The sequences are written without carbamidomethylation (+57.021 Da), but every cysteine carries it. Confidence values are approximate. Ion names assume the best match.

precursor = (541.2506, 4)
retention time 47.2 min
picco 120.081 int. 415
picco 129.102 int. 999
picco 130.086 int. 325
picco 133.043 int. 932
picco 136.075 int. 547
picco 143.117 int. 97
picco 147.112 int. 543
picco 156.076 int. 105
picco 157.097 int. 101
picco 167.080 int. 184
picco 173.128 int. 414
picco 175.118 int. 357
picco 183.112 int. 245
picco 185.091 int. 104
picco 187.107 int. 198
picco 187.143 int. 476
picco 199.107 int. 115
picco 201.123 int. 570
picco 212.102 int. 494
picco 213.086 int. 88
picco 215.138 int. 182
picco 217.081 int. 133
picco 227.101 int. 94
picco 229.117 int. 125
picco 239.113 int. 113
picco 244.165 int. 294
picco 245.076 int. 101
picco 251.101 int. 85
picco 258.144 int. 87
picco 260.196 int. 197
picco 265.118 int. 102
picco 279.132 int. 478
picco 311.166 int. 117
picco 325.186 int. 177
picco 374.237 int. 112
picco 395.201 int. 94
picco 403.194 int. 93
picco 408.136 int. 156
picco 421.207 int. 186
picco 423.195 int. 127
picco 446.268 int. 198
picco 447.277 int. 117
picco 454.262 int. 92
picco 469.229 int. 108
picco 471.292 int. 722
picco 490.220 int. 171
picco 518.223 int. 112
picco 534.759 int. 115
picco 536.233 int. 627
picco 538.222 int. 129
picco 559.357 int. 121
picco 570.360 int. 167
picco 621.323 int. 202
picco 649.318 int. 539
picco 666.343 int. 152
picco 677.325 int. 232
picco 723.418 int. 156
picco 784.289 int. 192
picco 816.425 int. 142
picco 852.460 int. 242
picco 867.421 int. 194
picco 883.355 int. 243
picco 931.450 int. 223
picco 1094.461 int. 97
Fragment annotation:
129.102 y1-H2O
130.086 y1-NH3
133.043 imm(C(cam))
136.075 imm(Y)
147.112 y1
260.196 y2
325.186 internal PNI
374.237 y3
403.194 b3-H2O
408.136 internal YED
421.207 b3
423.195 internal PSTH
454.262 y4-NH3
471.292 y4
518.223 b4-H2O
534.759 y9++
536.233 b4
538.222 internal PSTHN[Deamidated]
570.360 y5
621.323 a5
649.318 b5
677.325 y12++
816.425 y7
931.450 y8
Candidate sequences:
#1 KYEDICPSTHN[Deamidated]MDVPNIK	98%
Modified residues: deamidation on N11 | Elemental formula: C92H144N24O32S2 | Explained intensity: 49% | Residues the ladder does not order: K1-E3, P7-T9, M12-D13

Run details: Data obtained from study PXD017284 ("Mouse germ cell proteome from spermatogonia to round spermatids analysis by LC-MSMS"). The sample was prepared from Mus musculus. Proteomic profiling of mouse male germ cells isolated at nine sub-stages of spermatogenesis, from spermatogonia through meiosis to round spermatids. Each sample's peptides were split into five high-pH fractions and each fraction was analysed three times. Cleaved with trypsin. Data were collected with HCD fragmentation on Q Exactive HF.